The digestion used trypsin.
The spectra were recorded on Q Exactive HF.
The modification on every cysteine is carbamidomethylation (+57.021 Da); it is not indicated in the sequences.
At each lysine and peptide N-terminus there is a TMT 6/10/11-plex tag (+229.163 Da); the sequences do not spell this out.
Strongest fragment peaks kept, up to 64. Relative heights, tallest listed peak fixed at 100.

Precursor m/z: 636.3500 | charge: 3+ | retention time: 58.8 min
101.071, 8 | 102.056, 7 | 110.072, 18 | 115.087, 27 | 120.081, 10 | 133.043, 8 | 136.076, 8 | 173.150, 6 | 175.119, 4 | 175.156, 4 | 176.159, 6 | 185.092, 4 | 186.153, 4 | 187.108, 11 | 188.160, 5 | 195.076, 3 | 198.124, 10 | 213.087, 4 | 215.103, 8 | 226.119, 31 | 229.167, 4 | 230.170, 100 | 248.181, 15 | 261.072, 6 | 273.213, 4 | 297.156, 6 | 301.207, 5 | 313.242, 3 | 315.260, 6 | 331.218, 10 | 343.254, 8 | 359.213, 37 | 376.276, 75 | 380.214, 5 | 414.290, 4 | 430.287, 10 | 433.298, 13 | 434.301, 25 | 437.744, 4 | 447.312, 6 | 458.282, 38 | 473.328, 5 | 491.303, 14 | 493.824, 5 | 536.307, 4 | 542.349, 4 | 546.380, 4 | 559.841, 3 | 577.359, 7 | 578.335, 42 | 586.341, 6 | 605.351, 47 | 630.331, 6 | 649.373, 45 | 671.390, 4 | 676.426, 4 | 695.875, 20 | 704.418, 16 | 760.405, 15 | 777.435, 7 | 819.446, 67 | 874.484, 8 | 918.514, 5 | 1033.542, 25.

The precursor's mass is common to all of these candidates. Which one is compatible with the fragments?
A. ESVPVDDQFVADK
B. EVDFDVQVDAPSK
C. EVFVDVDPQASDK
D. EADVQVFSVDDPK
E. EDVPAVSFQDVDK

C = EVFVDVDPQASDK.

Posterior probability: 90%
Fragment assignments:
- y1, 376.276
- y2, 491.303
- y3, 578.335
- y4, 649.373
- y5, 777.435
- y6, 874.484
- y6(2+), 437.744
- b1, 359.213
- b2, 458.282
- b3, 605.351
- b4, 704.418
- b5, 819.446
- b6, 918.514
- b7, 1033.542
- y5-NH3, 760.405
- y5-H2O(2+), 380.214
- a1, 331.218
- a2, 430.287
- a3, 577.359
- a4, 676.426
- int(DP-CO), 185.092
- int(VD-CO), 187.108
- int(PQ-CO), 198.124
- int(DP), 213.087
- int(VD), 215.103
- int(PQ), 226.119
- int(PQA), 297.156
- immonium Q, 101.071
- immonium E, 102.056
- immonium F, 120.081
- whole tag, 230.170